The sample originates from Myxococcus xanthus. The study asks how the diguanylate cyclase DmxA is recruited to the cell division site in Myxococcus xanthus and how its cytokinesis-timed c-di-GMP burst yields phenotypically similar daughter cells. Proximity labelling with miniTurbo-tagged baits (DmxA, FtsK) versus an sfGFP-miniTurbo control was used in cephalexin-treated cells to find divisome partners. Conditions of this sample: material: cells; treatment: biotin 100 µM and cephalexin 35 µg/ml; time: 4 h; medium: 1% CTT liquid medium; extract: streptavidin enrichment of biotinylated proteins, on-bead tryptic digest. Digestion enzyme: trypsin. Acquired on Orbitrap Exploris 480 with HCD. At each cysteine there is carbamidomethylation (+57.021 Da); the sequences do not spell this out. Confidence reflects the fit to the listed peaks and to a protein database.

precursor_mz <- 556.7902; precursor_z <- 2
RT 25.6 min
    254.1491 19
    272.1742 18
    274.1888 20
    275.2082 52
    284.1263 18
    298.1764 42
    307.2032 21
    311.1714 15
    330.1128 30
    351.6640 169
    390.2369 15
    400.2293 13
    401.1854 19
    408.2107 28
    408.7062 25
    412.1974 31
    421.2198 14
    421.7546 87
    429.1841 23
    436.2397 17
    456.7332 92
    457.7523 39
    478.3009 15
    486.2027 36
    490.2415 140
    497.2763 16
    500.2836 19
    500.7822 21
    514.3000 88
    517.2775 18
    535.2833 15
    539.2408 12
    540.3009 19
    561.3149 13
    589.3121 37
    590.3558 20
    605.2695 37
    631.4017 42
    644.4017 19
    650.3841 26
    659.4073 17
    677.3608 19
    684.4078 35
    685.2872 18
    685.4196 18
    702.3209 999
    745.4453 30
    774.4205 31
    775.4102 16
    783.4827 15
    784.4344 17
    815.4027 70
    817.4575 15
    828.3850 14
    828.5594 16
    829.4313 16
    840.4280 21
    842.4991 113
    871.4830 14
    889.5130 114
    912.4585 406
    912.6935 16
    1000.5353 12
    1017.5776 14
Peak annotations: b3 = 298.18, y5++ = 351.66, y6++ = 408.21, y7++ = 456.73, y3 = 490.24, y4 = 605.27, y5 = 702.32, y6 = 815.40, y7 = 912.46
Proposed sequence: SLPLPDWER
ID confidence: 99%
Molecular formula: C51H77N13O15; Theoretical neutral mass: 1111.5662 Da; Precursor error: -0.3 ppm; Share of listed intensity explained: 57%; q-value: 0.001; Measured neutral mass: 1111.566 Da; Specificity: one end was not made by the enzyme